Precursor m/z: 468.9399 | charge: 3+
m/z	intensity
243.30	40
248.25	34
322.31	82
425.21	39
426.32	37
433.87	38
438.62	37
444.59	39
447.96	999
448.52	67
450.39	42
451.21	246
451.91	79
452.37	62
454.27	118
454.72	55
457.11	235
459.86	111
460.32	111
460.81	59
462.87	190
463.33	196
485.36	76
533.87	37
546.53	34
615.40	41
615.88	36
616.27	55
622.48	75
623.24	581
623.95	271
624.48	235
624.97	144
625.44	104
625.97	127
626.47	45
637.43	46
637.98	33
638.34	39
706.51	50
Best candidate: [TMTpro]-AIC[Carbamidomethyl]GLTPGRR
Conf.: 90%
Error: -0.9 ppm
Cleavages seen: 3 of 9
Protein match: Kinesin-like protein KIF23 (KIF23, Q02241)
Protein positions: 445-454
Precursor neutral mass: 1403.798 Da
Residues whose order the peaks leave open: A1-G4, L5-T6, P7-R9
Fragment annotation:
mz,ion
463.33,precursor-H2O^3+
485.36,y4
615.88,b9^2+
706.51,b4

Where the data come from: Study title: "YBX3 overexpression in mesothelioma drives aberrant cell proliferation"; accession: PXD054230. Source organism: Homo sapiens. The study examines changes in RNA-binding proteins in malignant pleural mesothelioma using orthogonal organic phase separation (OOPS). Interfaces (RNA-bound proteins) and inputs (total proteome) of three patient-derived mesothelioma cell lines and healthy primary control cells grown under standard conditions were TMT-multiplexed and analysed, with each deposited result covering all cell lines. The proteins had been digested by trypsin. Setup: Orbitrap Fusion Lumos, CID. Low-resolution MS/MS; allow 0.5 m/z on fragment masses.